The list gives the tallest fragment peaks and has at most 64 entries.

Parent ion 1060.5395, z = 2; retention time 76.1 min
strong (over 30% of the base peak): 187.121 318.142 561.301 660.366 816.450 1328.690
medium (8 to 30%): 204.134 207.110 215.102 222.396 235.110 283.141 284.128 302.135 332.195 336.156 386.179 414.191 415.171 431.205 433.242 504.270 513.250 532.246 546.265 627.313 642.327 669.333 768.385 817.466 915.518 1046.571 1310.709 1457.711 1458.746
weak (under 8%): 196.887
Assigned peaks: y2+ +GK = 204.134 | y4+ +GA = 332.195 | y5+ +T = 433.242 | y6+ +A = 504.270 | y7+ +G = 561.301 | y8+ +V = 660.366 | y10+ +GV = 816.450 | y11+ +V = 915.518 | y12+ +M = 1046.571 | y15+ +PGQ = 1328.690 | b2+ +DV = 215.102 | b3+ +S = 302.135 | y15-H2O+ = 1310.709 | b3-H2O+ = 284.128 | b5-H2O+ = 532.246 | int PGQ = 283.141 | int SFT-H2O = 318.142 | int SFT = 336.156 | int PGQMV = 513.250
Proposed peptides:
  DVSFTIEPGQMVGVVGATGAGK | secure
PTMs: none
Molecular formula: C92H150N24O31S
Error: +1.2 ppm
Backbone bonds with an ion: 12 of 21
From protein: ABC transporter, ATP-binding/permease protein (SP_2075, A0A0H2USC5)
Protein positions: 346-367
Neutral mass: 2119.064 Da
Stretches of unproven order: D1-V2, F4-E7, P8-Q10, G13-V14, G19-A20, G21-K22

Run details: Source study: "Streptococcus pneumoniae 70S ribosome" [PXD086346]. This sample is of Streptococcus pneumoniae TIGR4 origin. Purified 70S ribosomes were lysed in LDS buffer with nuclease. 20 µg of protein was run partway into a 10% Bis-Tris gel and Coomassie stained. Each lane was cut into three slices and digested with trypsin. LC-MS/MS on a Q Exactive HF. Conditions of this sample: strain: TIGR4; material: purified 70S ribosome; extract: in-gel trypsin digest, three gel slices. Proteins were proteolysed with trypsin. What were the spectra measured on? Q Exactive HF.